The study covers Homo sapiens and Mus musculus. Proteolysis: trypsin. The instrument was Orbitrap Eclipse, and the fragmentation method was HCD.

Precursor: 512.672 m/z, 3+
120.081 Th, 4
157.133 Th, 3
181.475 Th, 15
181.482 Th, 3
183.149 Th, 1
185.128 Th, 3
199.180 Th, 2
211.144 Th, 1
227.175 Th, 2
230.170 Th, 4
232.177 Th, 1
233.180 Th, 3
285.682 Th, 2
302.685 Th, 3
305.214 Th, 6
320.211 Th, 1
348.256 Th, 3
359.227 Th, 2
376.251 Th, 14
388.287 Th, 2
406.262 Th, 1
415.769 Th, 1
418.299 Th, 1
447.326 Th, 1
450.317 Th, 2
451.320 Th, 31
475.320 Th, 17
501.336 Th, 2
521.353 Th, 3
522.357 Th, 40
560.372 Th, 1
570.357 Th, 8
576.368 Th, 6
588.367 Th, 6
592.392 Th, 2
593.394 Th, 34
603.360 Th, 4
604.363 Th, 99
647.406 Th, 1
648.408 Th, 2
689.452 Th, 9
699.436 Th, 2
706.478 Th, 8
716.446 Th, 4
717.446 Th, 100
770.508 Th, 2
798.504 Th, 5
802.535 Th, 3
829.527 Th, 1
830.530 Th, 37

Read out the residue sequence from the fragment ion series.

Taking the precursor at m/z 512.672 with its charge of 3+, we get a neutral mass of 1534.994 Da.

The y series goes from the C-terminus, and its starting value is water plus a proton (19.018):
y1 451.320: +432.302 = K(+304.21)
y2 522.357: +71.037 = A
y3 593.394: +71.037 = A
y4 706.478: +113.084 = L/I
What is left from the last y ion to MH+: 829.52 = an unresolved gap

b fragments, read from the N-terminus, starting with one proton (1.007):
b1 376.251: +375.244 = A with the terminal +304.21
b2 475.320: +99.069 = V
b3 604.363: +129.043 = E
b4 717.446: +113.083 = L/I
b5 830.530: +113.084 = L/I

The peptide that matches is (+304.21)-AVELLLAAK(+304.21), with a calculated mass of 1534.994 Da. The ladders do not distinguish L from I.

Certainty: 99%
Annotated peaks:
| m/z | ion |
|---|---|
| 157.133 | internal-LA-CO |
| 185.128 | internal-LA |
| 199.180 | internal-LL-CO |
| 227.175 | internal-LL |
| 305.214 | intact tag |
| 348.256 | a1 |
| 376.251 | b1 |
| 447.326 | a2 |
| 451.320 | y1 |
| 475.320 | b2 |
| 522.357 | y2 |
| 576.368 | a3 |
| 593.394 | y3 |
| 604.363 | b3 |
| 689.452 | y4-NH3 |
| 699.436 | b4-H2O |
| 706.478 | y4 |
| 717.446 | b4 |
| 802.535 | y5-NH3 |
| 830.530 | b5 |